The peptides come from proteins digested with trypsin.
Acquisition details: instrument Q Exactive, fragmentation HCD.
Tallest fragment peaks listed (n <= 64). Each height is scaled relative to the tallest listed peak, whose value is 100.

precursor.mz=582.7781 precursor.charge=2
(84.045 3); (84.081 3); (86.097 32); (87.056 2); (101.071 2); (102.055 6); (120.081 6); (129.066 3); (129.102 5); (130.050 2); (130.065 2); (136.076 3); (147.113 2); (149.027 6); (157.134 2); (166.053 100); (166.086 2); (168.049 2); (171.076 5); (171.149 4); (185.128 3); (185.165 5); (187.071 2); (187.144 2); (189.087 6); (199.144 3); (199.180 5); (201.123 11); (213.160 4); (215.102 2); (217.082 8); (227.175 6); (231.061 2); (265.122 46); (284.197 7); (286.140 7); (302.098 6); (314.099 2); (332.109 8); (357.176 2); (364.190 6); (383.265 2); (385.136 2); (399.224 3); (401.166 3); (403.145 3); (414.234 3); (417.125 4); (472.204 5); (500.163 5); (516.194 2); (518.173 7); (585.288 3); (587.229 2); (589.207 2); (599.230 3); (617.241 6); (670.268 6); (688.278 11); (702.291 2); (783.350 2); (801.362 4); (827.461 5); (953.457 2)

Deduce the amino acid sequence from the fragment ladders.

The 2+ precursor at m/z 582.7781 corresponds to a neutral mass of 1163.542 Da.

The y series is read from the C-terminus and starts from water plus a proton (19.018):
y1 166.053: +147.035 = M(+15.99)
y2 265.122: +99.069 = V
y3 364.190: +99.068 = V
Interval from the last y ion to the full peptide (MH+): 800.36 = an open gap

The b ladder begins at 1.007 (a proton) and is read from the N-terminus:
b2 217.082: +216.075 = a gap, perhaps D + T, or E + S
b3 332.109: +115.027 = D
b4 403.145: +71.036 = A
b5 518.173: +115.028 = D
b6 617.241: +99.068 = V
b7 688.278: +71.037 = A
b8 801.362: +113.084 = L/I
From the final b ion to the full peptide (MH+, water subtracted): 345.18 = an open gap

These singly charged ions give only part of the sequence: [gap 216.075]DADVALVVM[+15.9949]. Read L as L or I.

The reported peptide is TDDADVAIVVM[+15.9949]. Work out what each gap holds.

216.075 Da is TD, whose residues add up to 216.075.
Calculated mass 1163.538 Da; observed 1163.542 Da.

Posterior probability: 0.99
Assignments: y1 at 166.053; y2 at 265.122; y3 at 364.190; b2 at 217.082; b3 at 332.109; b4 at 403.145; b5 at 518.173; b6 at 617.241; b7 at 688.278; b8 at 801.362; y1-CH4SO at 102.055; y2-CH4SO at 201.123; b3-H2O at 314.099; b4-H2O at 385.136; b5-H2O at 500.163; b6-H2O at 599.230; b7-H2O at 670.268; b8-H2O at 783.350; a2 at 189.087; AI-CO internal at 157.134; VV-CO internal at 171.149; AI internal at 185.128; IV-CO internal at 185.165; DA internal at 187.071; VV internal at 199.144; IV internal at 213.160; DV internal at 215.102; DD internal at 231.061; VAI internal at 284.197; ADV internal at 286.140; DDA internal at 302.098; ADVA internal at 357.176; VAIV internal at 383.265; DVAI internal at 399.224; DADV internal at 401.166; DDAD internal at 417.125; L/I immonium at 86.097